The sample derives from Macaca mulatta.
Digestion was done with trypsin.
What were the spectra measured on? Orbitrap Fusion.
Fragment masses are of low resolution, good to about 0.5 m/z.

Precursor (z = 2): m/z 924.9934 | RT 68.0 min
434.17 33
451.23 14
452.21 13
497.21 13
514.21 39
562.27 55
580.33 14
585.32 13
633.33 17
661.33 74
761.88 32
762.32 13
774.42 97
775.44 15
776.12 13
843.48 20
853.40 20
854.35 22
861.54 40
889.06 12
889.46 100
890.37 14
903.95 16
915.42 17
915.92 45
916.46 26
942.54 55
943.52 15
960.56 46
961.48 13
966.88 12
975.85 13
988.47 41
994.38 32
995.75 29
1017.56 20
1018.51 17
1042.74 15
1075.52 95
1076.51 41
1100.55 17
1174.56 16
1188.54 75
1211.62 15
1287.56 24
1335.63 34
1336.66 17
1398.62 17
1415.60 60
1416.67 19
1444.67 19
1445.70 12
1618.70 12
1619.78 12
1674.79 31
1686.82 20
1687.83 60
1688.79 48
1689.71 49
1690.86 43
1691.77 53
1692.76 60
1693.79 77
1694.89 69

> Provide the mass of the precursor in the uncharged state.
(m/z − 1.00728) × 2 = 1847.972 Da.

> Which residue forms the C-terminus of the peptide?
Arginine, symbol R.

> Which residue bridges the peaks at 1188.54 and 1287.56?
The spacing of 99.02 matches valine (V), whose residue mass is 99.07.

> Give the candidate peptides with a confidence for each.
[TMTpro]-EQVISVGSC[Carbamidomethyl]APLER (99%)

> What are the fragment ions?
{"434.17": "b1+", "497.21": "y4-NH3+", "514.21": "y4+", "562.27": "b2+", "585.32": "y5+", "633.33": "a3+", "661.33": "b3+", "774.42": "b4+", "775.44": "b4+ isotope", "843.48": "b5-H2O+", "861.54": "b5+", "889.46": "y8+", "890.37": "y8+ isotope", "915.92": "p-H2O++", "942.54": "b6-H2O+", "960.56": "b6+", "961.48": "b6+ isotope", "988.47": "y9+", "1017.56": "b7+", "1075.52": "y10+", "1076.51": "y10+ isotope", "1188.54": "y11+", "1287.56": "y12+", "1335.63": "b10+", "1336.66": "b10+ isotope", "1398.62": "y13-NH3+", "1415.60": "y13+", "1416.67": "y13+ isotope", "1674.79": "b13+"}

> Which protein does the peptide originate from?
Pro-neuregulin-2, membrane-bound isoform (NRG2, F6T2F6), residues 175 to 188.

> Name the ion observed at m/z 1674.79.
The peak at m/z 1674.79 comes from b13+, that is, the first 13 residues (EQVISVGSCAPLE), charge 1+.

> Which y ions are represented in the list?
y4, y5, y8, y9, y10, y11, y12 and y13.